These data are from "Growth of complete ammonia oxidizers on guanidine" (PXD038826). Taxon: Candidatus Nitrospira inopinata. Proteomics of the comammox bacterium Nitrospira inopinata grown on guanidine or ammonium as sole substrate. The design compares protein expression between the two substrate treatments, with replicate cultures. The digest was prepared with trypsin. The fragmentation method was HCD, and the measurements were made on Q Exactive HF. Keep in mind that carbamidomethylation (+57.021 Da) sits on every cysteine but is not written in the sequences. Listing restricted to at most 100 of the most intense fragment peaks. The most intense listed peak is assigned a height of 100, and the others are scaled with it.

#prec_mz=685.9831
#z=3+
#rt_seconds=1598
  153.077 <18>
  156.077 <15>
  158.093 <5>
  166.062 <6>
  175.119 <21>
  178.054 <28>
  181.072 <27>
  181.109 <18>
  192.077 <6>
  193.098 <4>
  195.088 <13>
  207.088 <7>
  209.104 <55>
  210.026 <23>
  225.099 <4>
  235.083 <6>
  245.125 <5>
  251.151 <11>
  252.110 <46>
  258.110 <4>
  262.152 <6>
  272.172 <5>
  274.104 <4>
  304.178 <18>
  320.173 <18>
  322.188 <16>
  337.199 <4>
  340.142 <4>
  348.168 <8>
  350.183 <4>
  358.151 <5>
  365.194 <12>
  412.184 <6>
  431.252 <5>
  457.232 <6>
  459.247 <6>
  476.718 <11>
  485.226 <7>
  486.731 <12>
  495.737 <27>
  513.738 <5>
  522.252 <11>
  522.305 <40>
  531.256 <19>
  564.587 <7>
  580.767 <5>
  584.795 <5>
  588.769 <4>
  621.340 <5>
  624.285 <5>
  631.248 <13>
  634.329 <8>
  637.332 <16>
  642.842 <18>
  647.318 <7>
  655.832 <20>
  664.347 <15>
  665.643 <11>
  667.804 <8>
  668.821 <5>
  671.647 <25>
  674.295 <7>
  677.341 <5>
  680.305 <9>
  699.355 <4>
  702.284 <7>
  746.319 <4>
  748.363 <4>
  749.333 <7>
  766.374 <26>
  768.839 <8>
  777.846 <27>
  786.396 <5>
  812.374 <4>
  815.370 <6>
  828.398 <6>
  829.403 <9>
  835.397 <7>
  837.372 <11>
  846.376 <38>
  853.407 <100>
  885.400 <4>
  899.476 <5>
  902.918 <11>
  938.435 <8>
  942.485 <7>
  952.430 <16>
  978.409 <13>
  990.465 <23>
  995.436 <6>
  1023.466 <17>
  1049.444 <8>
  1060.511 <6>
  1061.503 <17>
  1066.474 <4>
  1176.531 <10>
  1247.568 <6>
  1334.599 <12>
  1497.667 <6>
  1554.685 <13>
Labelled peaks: 175.119: y(1) +R; 262.152: y(2) +S; 522.305: y(4) +FL; 637.332: y(5) +D; 766.374: y(6) +E; 853.407: y(7) +S; 990.465: y(8) +H; 495.737: y(8)++; 1061.503: y(9) +A; 531.256: y(9)++; 1176.531: y(10) +D; 588.769: y(10)++; 1247.568: y(11) +A; 624.285: y(11)++; 1334.599: y(12) +S; 667.804: y(12)++; 1497.667: y(13) +Y; 749.333: y(13)++; 1554.685: y(14) +G; 777.846: y(14)++; 846.376: y(15)++ +H; 564.587: y(15)+++; 902.918: y(16)++ +L; 938.435: y(17)++ +A; 181.072: b(1) +(carb)-H; 252.110: b(2) +A; 365.194: b(3) +L; 995.436: b(9); 1066.474: b(10) +A; 158.093: y(1)-NH3; 245.125: y(2)-NH3; 748.363: y(6)-H2O; 835.397: y(7)-H2O; 486.731: y(8)-H2O++; 522.252: y(9)-H2O++; 768.839: y(14)-H2O++; 837.372: y(15)-H2O++; 153.077: a(1); 337.199: a(3); 680.305: precursor-NH3+++; 181.109: internal-AH-CO; 195.088: internal-HG; 207.088: internal-HS-H2O; 209.104: internal-AH; 225.099: internal-HS; 251.151: internal-LH; 258.110: internal-ADA; 274.104: internal-SAD; 322.188: internal-ALH; 358.151: internal-HGY
Shortlist:
1. (carb)-HALHGYSADAHSEDFLSR (confidence 80%)
Observed mass: 2054.927 Da